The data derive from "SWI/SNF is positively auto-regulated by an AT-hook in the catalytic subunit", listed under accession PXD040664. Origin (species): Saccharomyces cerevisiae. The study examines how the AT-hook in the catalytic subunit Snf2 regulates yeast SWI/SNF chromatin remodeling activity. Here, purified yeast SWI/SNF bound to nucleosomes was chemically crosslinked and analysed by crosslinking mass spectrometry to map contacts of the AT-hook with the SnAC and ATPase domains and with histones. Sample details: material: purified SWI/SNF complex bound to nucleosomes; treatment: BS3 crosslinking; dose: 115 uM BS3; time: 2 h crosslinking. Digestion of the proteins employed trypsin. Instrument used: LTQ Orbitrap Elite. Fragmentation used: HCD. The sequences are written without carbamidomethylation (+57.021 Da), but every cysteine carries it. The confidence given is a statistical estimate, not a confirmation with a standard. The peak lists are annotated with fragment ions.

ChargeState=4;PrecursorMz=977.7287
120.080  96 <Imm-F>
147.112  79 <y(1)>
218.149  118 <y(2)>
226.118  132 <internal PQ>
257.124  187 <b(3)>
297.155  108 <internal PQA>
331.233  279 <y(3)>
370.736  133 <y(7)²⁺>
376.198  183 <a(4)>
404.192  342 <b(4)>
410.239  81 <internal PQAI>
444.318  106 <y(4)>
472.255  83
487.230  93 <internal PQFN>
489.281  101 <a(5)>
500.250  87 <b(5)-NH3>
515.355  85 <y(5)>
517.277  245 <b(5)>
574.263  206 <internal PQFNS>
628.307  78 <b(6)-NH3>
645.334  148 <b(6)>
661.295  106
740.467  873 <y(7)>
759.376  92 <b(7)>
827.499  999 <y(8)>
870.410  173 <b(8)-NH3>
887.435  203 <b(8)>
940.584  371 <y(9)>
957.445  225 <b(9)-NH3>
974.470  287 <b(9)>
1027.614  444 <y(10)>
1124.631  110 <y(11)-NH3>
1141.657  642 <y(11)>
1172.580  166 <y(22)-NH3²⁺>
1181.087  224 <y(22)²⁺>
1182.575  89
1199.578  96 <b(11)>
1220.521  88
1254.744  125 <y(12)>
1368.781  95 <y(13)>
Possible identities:
* AANFIQNQSPQFNSPYDSNNSNTNLNSLSPQAILAK	very high, 99%
Chemical formula: C168H259N49O59
Theoretical neutral mass: 3906.8773 Da
Backbone bonds with an ion: 21 of 35
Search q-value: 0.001